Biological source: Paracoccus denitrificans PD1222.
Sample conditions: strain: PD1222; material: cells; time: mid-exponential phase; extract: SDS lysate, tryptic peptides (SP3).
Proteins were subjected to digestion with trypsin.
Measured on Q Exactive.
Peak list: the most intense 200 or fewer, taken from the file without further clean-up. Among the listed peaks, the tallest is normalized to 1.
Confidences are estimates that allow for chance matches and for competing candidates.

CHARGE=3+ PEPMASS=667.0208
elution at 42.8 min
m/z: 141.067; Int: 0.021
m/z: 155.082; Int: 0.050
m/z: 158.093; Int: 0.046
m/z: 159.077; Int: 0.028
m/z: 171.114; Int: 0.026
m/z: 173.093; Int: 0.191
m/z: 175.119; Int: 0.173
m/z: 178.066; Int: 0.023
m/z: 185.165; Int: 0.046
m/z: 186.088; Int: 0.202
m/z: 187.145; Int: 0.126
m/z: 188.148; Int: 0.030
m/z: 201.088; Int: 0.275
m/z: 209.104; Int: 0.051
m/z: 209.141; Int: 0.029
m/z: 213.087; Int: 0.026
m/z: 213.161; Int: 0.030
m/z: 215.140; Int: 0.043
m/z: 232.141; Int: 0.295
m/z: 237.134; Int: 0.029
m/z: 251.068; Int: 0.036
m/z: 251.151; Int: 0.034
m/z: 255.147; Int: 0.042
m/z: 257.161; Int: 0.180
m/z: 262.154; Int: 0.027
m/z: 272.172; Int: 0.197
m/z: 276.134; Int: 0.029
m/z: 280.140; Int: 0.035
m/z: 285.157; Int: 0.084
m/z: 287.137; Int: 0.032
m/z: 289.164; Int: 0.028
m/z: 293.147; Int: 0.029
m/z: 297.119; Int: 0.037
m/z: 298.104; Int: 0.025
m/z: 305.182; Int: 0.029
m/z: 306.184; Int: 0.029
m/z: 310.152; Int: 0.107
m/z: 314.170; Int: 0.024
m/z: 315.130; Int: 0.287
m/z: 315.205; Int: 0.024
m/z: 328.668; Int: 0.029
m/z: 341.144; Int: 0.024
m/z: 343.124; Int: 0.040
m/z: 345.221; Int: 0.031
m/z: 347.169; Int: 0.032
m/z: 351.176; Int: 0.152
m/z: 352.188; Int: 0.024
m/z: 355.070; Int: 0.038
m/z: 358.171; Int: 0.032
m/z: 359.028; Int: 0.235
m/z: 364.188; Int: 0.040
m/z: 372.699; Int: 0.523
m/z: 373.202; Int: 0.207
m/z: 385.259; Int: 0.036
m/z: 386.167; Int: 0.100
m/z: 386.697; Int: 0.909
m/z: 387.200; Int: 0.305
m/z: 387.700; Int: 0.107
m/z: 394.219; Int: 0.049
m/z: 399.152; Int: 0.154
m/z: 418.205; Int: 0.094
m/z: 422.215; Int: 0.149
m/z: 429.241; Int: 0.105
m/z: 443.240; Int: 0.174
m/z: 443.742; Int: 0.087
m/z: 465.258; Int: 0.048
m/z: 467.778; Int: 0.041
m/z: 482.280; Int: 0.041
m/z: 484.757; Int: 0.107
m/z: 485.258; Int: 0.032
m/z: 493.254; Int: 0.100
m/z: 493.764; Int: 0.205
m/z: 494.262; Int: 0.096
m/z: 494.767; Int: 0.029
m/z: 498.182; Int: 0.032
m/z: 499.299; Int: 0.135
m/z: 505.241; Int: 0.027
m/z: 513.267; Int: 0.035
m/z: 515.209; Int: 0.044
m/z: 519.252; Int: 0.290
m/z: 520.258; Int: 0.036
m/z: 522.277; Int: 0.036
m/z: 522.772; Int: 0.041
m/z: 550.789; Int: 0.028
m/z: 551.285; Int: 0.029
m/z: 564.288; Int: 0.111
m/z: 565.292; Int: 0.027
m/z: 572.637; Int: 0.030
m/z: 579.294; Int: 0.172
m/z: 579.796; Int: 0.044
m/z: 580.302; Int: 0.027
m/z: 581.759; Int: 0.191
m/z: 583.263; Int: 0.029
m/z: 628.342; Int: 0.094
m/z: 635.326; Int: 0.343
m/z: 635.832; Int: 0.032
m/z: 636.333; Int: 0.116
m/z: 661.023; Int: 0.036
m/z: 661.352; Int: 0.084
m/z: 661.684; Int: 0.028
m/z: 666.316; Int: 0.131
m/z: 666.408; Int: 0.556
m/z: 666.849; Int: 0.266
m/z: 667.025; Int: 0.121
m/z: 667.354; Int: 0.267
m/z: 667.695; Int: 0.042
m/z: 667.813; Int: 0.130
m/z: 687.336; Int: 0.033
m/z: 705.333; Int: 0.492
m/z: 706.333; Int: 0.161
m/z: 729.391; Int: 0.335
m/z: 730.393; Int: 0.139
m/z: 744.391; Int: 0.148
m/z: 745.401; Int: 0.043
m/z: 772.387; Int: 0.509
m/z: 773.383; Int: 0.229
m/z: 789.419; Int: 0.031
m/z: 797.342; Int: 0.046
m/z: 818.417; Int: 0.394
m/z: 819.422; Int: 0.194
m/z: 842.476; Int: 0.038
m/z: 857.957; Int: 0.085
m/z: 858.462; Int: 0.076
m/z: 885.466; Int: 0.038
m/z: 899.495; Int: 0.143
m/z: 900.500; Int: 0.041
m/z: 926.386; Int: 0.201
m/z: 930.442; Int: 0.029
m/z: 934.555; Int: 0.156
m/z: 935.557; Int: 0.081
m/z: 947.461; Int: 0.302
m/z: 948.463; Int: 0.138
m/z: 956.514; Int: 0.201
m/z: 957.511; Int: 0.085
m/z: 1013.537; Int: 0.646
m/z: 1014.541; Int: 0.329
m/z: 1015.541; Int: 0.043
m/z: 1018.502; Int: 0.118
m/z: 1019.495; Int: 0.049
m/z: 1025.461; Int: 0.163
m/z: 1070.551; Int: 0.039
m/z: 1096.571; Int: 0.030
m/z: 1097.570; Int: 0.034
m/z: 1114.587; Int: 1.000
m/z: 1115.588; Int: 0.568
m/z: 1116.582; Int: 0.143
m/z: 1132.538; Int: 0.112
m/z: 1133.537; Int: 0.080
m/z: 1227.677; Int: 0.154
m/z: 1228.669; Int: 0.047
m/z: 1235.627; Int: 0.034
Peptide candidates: {"AGGVHAAAHITGGGITENLPR": "99%"}
Backbone bonds with an ion: 18 of 20
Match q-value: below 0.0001
Source protein: Phosphoribosylformylglycinamidine cyclo-ligase (purM, A1B8Z8)
Location: 241-261
Species: Paracoccus denitrificans
Precursor neutral mass: 1998.041 Da
Interpreted peaks: 141.067: int(TG-H2O) | 158.093: a3 | 159.077: int(TG) | 171.114: int(GI) | 175.119: y1 | 186.088: b3 | 187.145: int(IT-CO) | 188.148: int(IT-CO) isotope | 209.104: int(HA) | 209.141: int(VH-CO) | 215.140: int(IT) | 237.134: int(VH) | 251.151: int(HI) | 255.147: y2-NH3 | 257.161: a4 | 272.172: y2 | 280.140: int(HAA) | 285.157: b4 | 351.176: int(GGVH) | 385.259: y3 | 386.697: b9++ | 387.200: b9++ isotope | 387.700: b9++ 2nd isotope | 394.219: a5 | 422.215: b5 | 443.240: b10++ | 443.742: b10++ isotope | 465.258: a6 | 482.280: y4-NH3 | 484.757: b11-H2O++ | 485.258: b11-H2O++ isotope | 493.254: b6 | 493.764: b11++ | 494.262: b11++ isotope | 494.767: b11++ 2nd isotope | 499.299: y4 | 513.267: b12-H2O++ | 522.277: b12++ | 550.789: b13++ | 551.285: b13++ isotope | 564.288: b7 | 565.292: b7 isotope | 579.294: b14++ | 579.796: b14++ isotope | 580.302: b14++ 2nd isotope | 628.342: y5 | 635.326: b8 | 636.333: b8 isotope | 661.023: precursor-H2O+++ | 661.352: precursor-NH3+++ | 661.684: precursor-NH3+++ isotope | 667.025: precursor+++ | 667.354: precursor+++ isotope | 667.695: precursor+++ 2nd isotope | 729.391: y6 | 730.393: y6 isotope | 744.391: a9 | 745.401: a9 isotope | 772.387: b9 | 789.419: y16++ | 842.476: y7 | 857.957: y17++ | 858.462: y17++ isotope | 885.466: b10 | 899.495: y8 | 900.500: y8 isotope | 956.514: y9 | 957.511: y9 isotope | 1013.537: y10 | 1014.541: y10 isotope | 1015.541: y10 2nd isotope | 1096.571: y11-H2O | 1097.570: y11-NH3 | 1114.587: y11 | 1115.588: y11 isotope | 1116.582: y11 2nd isotope | 1227.677: y12 | 1228.669: y12 isotope